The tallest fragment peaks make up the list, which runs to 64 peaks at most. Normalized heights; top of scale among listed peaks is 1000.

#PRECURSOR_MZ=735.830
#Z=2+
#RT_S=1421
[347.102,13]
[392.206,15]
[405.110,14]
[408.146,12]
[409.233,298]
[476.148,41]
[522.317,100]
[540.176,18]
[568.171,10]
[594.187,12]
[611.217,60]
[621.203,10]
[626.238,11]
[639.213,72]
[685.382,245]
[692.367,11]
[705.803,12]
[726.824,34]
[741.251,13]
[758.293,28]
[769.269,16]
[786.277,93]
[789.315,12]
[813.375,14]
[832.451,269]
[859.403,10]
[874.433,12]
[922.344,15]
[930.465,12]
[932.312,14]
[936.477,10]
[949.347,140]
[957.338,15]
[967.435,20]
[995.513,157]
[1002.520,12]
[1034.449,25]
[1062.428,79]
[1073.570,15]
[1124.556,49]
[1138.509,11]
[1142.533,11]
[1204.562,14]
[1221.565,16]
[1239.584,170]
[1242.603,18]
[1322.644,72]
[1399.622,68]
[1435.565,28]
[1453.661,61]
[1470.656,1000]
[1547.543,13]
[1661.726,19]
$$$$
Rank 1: AC(+57.02)DEYFYIPHR
How sure: 99%
Could also be: n/a
Modifications: carbamidomethylation on C2
Theoretical neutral mass: 1469.6398 Da
Bonds covered: 8 of 10
Explained peaks: [(409.233, "y3"), (522.317, "y4"), (685.382, "y5"), (832.451, "y6"), (995.513, "y7"), (1124.556, "y8"), (1239.584, "y9"), (1399.622, "y10"), (347.102, "b3"), (476.148, "b4"), (639.213, "b5"), (786.277, "b6"), (949.347, "b7"), (1062.428, "b8"), (392.206, "y3-NH3"), (1221.565, "y9-H2O"), (621.203, "b5-H2O"), (611.217, "a5"), (726.824, "parent-H2O++"), (1470.656, "parent"), (405.110, "int(C(+57.02)DE)"), (568.171, "int(C(+57.02)DEY)")]

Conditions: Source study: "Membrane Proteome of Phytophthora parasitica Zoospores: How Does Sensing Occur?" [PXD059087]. Sample: Phytophthora nicotianae. Digestion of the proteins employed trypsin. Acquisition was done on timsTOF Pro.